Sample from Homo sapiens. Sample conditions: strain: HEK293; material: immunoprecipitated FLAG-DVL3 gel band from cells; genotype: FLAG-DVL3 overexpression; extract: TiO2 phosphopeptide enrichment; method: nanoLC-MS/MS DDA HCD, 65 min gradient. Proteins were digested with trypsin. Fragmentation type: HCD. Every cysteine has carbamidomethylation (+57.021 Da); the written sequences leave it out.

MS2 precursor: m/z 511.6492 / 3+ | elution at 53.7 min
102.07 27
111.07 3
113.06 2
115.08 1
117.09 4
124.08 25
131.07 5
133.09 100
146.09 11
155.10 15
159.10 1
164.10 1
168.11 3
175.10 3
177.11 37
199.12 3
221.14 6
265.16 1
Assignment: unidentified